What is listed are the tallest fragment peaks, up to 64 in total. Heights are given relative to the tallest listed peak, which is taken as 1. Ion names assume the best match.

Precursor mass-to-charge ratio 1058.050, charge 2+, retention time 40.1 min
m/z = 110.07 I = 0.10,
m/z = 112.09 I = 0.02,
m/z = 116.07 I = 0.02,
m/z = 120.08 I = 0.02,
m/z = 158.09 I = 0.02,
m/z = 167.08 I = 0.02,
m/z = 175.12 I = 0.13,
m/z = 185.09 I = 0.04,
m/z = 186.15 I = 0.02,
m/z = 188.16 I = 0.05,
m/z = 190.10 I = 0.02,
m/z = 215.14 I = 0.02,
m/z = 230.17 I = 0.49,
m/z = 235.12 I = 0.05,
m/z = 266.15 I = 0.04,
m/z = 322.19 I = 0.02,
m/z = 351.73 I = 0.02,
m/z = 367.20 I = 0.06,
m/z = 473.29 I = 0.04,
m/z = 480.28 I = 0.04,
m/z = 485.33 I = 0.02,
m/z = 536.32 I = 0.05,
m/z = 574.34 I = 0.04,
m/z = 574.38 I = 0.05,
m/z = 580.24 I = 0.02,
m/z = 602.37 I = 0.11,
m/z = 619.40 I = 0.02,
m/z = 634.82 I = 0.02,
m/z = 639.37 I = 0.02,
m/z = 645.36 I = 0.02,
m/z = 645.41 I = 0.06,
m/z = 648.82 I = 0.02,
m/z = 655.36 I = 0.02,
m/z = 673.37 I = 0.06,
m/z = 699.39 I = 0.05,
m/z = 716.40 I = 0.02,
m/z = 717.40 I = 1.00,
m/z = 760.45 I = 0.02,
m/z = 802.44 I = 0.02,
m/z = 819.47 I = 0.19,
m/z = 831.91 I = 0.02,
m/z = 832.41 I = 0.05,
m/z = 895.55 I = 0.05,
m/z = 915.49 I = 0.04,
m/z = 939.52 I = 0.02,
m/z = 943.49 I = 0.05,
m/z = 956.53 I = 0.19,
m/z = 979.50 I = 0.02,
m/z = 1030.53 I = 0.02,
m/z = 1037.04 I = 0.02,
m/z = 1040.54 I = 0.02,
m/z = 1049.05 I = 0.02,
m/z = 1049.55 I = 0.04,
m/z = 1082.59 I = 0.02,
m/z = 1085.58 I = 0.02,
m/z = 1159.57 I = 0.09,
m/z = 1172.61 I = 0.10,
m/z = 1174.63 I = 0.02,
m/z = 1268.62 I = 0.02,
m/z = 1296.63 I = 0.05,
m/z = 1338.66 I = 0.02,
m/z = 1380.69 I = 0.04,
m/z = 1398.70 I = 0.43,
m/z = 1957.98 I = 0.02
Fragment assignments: 110.07 [Imm-H]; 112.09 [Imm-R-17]; 116.07 [a1]; 120.08 [Imm-F]; 158.09 [y1-17]; 167.08 [int(PS-18)]; 175.12 [y1]; 185.09 [int(PS)]; 215.14 [int(TL)]; 230.17 [cleaved tag]; 235.12 [int(HP)]; 322.19 [y2]; 473.29 [int(K(+229.16)D)]; 536.32 [y4]; 574.34 [int(TK(+229.16)D)]; 574.38 [a3]; 580.24 [int(PESEH)]; 602.37 [b3]; 645.36 [int(PSVTLF)]; 648.82 [b9^2+]; 699.39 [b4-18]; 717.40 [b4]; 802.44 [y7-17]; 819.47 [y7]; 831.91 [b13-18^2+]; 832.41 [b13-17^2+]; 915.49 [a6]; 943.49 [b6]; 956.53 [y8]; 1030.53 [b7]; 1049.05 [p-18^2+]; 1049.55 [p-17^2+]; 1085.58 [y9]; 1159.57 [b8]; 1172.61 [y10]; 1296.63 [b9]; 1380.69 [y12-18]; 1398.70 [y12]
Putative peptide: (+42.01)-TTK(+229.16)DPESEHPSVTLFR
P(correct): 99%
Mods: acetylation on the N-terminus and a TMT 6/10/11-plex tag on K3; Calculated monoisotopic mass: 2114.0847 Da; Cleavages seen: 9 of 15; Neutral mass: 2114.085 Da

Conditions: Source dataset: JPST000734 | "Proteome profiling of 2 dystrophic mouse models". The biological source of the sample is Mus musculus. Sample conditions: strain: C57BL/6 background; material: tibialis anterior muscle; health: mixed: healthy and Duchenne muscular dystrophy models; time: 16 weeks of age; multiplexed genotypes: wild type, mdx, mdx52 (3 mice each); fraction: IEF fraction 57. Protein digestion was performed with trypsin. Precursors were fragmented using HCD; instrument: Q Exactive.